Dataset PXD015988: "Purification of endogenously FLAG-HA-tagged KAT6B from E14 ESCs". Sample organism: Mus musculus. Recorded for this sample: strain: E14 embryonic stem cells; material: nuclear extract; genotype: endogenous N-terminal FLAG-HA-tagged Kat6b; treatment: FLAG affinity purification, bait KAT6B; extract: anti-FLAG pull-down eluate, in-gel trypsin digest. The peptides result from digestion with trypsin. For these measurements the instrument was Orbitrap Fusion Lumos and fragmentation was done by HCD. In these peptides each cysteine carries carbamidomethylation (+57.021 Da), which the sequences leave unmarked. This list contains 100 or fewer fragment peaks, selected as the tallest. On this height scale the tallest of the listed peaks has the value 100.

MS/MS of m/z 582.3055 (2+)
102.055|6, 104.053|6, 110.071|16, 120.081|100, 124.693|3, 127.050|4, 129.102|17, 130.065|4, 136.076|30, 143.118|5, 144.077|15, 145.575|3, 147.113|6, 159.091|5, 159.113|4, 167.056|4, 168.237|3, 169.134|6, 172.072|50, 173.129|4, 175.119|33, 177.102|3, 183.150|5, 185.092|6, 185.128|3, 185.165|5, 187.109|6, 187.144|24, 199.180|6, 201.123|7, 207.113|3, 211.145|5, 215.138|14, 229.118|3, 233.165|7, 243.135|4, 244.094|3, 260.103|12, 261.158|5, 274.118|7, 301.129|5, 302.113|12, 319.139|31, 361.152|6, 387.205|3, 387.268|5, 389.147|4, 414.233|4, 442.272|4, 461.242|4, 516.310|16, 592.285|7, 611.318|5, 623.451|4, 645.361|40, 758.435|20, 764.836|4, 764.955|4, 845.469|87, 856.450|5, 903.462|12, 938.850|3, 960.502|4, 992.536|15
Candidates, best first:
- NGFSLEEVLR 99%
Mods: none | Calculated monoisotopic mass: 1162.5982 Da | Bonds covered: 7 of 9 | Protein match: CCAAT/enhancer-binding protein zeta (Cebpz, P53569) | Organism: Mus musculus | Stretches of unproven order: N1-G2, V8-L9
Assignments:
  102.055 immonium E
  120.081 immonium F
  144.077 a2
  172.072 b2
  173.129 internal SL-CO
  175.119 y1
  201.123 internal SL
  215.138 internal LE-CO
  229.118 internal EV
  243.135 internal LE
  301.129 b3-H2O
  302.113 b3-NH3
  319.139 b3
  387.268 y3
  389.147 b4-NH3
  414.233 y7-H2O(2+)
  516.310 y4
  645.361 y5
  758.435 y6
  845.469 y7
  992.536 y8